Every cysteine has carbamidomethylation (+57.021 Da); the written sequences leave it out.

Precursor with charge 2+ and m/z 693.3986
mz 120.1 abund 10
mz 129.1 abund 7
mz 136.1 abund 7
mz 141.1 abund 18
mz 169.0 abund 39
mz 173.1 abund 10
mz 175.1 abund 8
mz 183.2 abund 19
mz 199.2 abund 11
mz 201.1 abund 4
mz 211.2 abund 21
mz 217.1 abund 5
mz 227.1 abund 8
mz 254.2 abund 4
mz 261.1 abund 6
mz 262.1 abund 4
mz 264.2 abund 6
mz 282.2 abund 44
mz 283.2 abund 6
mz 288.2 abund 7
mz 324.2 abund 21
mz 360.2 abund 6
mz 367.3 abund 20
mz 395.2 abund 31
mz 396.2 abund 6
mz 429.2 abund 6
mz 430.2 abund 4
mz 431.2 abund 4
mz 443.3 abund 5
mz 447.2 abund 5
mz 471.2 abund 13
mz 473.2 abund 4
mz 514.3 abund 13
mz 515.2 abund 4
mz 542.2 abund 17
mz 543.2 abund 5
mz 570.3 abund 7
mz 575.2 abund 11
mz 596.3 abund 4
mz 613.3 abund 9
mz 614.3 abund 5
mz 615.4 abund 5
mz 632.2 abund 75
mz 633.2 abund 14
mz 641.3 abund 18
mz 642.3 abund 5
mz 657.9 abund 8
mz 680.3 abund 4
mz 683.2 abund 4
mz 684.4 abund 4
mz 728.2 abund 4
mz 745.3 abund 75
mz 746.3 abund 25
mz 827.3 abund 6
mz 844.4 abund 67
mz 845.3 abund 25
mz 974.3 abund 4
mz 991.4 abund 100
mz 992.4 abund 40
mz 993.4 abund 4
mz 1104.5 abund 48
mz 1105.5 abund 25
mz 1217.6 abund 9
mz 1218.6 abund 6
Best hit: APILFVIGQNSAR (very strong, 99%)
Modified residues: none | Precursor error: -0.0 ppm | Cleavages seen: 10 of 12 | Organism: Drosophila melanogaster | Stretches of unproven order: N10-A12
Interpreted peaks: 120.1 = immonium F, 141.1 = a2, 169.0 = b2, 175.1 = y1, 254.2 = a3, 264.2 = b3-18, 282.2 = b3, 367.3 = a4, 395.2 = b4, 396.2 = b4 iso1, 429.2 = y4-18, 447.2 = y4, 514.3 = a5, 542.2 = b5, 543.2 = b5 iso1, 575.2 = y5, 613.3 = a6, 632.2 = y6, 633.2 = y6 iso1, 641.3 = b6, 642.3 = b6 iso1, 657.9 = y12^2+, 728.2 = y7-17, 745.3 = y7, 746.3 = y7 iso1, 827.3 = y8-17, 844.4 = y8, 845.3 = y8 iso1, 991.4 = y9, 992.4 = y9 iso1, 1104.5 = y10, 1105.5 = y10 iso1, 1217.6 = y11, 1218.6 = y11 iso1

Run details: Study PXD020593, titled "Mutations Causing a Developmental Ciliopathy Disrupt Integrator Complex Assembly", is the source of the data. The study's record names Drosophila melanogaster and Homo sapiens. Nuclear extracts, anti-FLAG agarose immunoprecipitation, S-Trap digestion with trypsin; nanoLC-MS/MS on C18 PepMap column, Orbitrap Fusion, positive mode top-speed DDA with ion-trap CID MS/MS, label free. Proteins were cut into peptides with trypsin. Note that the instrument was Orbitrap Fusion. Fragment masses are of low resolution, good to about 0.5 m/z.